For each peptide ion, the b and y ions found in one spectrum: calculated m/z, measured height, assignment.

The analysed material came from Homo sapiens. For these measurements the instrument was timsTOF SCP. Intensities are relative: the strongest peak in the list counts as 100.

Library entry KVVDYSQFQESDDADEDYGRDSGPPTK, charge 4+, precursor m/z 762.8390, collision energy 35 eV
457.738; 100 = y9++
811.850; 96 = y15++
754.337; 93 = y14++
661.305; 91 = y12++
605.329; 87 = b5
718.818; 85 = y13++
548.277; 84 = b9++
539.270; 75 = y10++
484.248; 71 = b8++
327.239; 68 = b3
977.401; 67 = y18++
612.798; 66 = b10++
499.287; 62 = y5
869.364; 60 = y16++
967.488; 54 = b8
912.880; 49 = y17++
442.266; 46 = y4
1095.547; 33 = b9
914.469; 32 = y9
692.361; 29 = b6
820.420; 28 = b7

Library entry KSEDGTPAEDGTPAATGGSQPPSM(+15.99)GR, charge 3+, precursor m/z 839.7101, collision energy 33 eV
665.314; 100 = y14++
764.842; 95 = b16++
581.269; 79 = y12++
495.227; 78 = y10++
330.660; 70 = y6++
594.754; 65 = b12++
678.799; 63 = b14++
929.409; 58 = b20++
932.425; 58 = y9
989.447; 57 = y10
950.429; 53 = y20++
865.379; 52 = b19++
545.751; 49 = y11++
1188.501; 47 = b12
618.273; 43 = b6
660.313; 39 = y6
786.363; 39 = b8
714.318; 37 = b15++
394.690; 34 = y7++
875.404; 30 = y8
788.372; 27 = y7
517.225; 23 = b5
1090.495; 19 = y11

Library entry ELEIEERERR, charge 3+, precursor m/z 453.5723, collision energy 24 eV
558.791; 100 = y8++
494.270; 99 = y7++
485.261; 79 = b4
373.207; 63 = y5++
615.333; 60 = y9++
437.728; 56 = y6++
308.686; 56 = y4++
614.303; 39 = b5
331.220; 37 = y2
372.177; 35 = b3
450.227; 14 = b7++

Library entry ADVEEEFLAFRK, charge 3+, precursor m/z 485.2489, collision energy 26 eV
634.338; 100 = y10++
391.240; 73 = y6++
520.282; 68 = y8++
521.319; 59 = y4
634.404; 59 = y5
415.182; 54 = b4
303.214; 54 = y2
584.803; 50 = y9++
544.225; 48 = b5
455.761; 44 = y7++
673.268; 42 = b6
450.282; 40 = y3
781.472; 39 = y6
1039.557; 36 = y8
691.851; 35 = y11++
910.515; 35 = y7
820.336; 31 = b7
1168.600; 27 = y9

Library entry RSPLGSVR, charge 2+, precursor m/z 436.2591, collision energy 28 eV
628.378; 100 = y6
511.299; 55 = b5
418.241; 52 = y4
274.187; 46 = y2
531.325; 46 = y5
715.410; 43 = y7
454.277; 38 = b4
598.331; 37 = b6
697.399; 31 = b7

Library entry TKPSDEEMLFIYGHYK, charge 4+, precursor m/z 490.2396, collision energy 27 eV
667.320; 100 = y5
394.177; 72 = b7++
447.235; 55 = y3
464.240; 55 = y7++
529.262; 40 = b5
390.706; 39 = y6++
504.257; 38 = y4
918.387; 35 = b8
1171.597; 35 = y9
780.404; 34 = y6
927.472; 32 = y7
1031.471; 22 = b9
658.304; 16 = b6
787.347; 16 = b7
1040.556; 11 = y8

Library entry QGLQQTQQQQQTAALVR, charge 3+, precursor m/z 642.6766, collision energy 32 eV
886.510; 100 = y8
758.452; 71 = y7
458.309; 55 = y4
784.395; 44 = b7
529.346; 42 = y5
630.393; 38 = y6
427.230; 37 = b4
274.187; 37 = y2
656.336; 32 = b6
555.289; 31 = b5
1014.569; 25 = y9
387.271; 16 = y3
1142.628; 12 = y10
912.453; 10 = b8
299.171; 9 = b3

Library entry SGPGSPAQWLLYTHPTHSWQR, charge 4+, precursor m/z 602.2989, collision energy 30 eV
242.114; 100 = b3
682.315; 91 = b8
575.281; 90 = y9++
868.395; 83 = b9
713.348; 82 = y5
656.813; 80 = y10++
926.966; 76 = y14++
796.896; 75 = b15++
456.228; 72 = y7++
554.257; 67 = b7
769.897; 61 = y12++
862.936; 58 = y13++
1312.618; 56 = y10
713.355; 55 = y11++
303.178; 52 = y2
576.289; 50 = y4
814.395; 48 = y6
483.220; 42 = b6
1149.555; 36 = y9
911.448; 14 = y7
1083.037; 7 = y18++

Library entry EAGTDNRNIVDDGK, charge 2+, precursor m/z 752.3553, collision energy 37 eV
434.188; 100 = y4
319.161; 70 = y3
533.257; 68 = y5
646.341; 56 = y6
744.327; 53 = b7
1070.522; 50 = b10
1185.549; 34 = b11
971.454; 29 = b9
1145.555; 29 = y10

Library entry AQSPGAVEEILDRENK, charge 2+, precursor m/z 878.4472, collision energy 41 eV
869.400; 100 = b9
261.156; 80 = y2
982.484; 78 = b10
661.326; 73 = y5
611.315; 58 = b7
546.299; 54 = y4
287.135; 52 = b3
1016.537; 52 = y8
384.188; 50 = b4
774.410; 43 = y6
887.495; 39 = y7
1315.685; 38 = y11
1145.580; 15 = y9

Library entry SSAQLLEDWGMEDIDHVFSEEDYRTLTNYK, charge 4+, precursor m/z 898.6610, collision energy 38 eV
263.137; 100 = y4++
844.405; 90 = b8
1210.023; 88 = b21++
1037.465; 82 = b18++
600.335; 77 = b6
487.251; 75 = b5
1281.576; 66 = y21++
729.378; 46 = b7
374.167; 29 = b4

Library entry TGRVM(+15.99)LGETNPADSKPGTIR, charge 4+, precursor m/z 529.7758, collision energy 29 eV
472.762; 100 = y9++
437.243; 87 = y8++
521.288; 85 = y10++
628.833; 68 = y12++
944.516; 65 = y9
1075.520; 65 = b10
578.309; 65 = y11++
414.246; 63 = b4
758.452; 61 = y7
674.365; 60 = b6
671.420; 59 = y6
1041.569; 57 = y10
446.272; 54 = y4
481.242; 53 = b9++
543.325; 52 = y5
731.387; 52 = b7
561.281; 40 = b5
315.178; 39 = b3
860.429; 30 = b8
873.479; 29 = y8

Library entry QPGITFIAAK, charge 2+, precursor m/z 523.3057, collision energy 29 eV
289.187; 100 = y3
650.387; 93 = y6
820.493; 80 = y8
549.340; 47 = y5
402.271; 44 = y4
917.545; 43 = y9
644.340; 42 = b6
763.471; 36 = y7

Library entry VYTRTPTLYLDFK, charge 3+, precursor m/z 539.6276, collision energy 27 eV
520.288; 100 = b4
522.292; 93 = y4
685.356; 86 = y5
677.872; 82 = y11++
294.181; 77 = y2
819.436; 62 = b7
409.208; 60 = y3
759.404; 58 = y12++
798.440; 49 = y6
621.336; 44 = b5
932.520; 29 = b8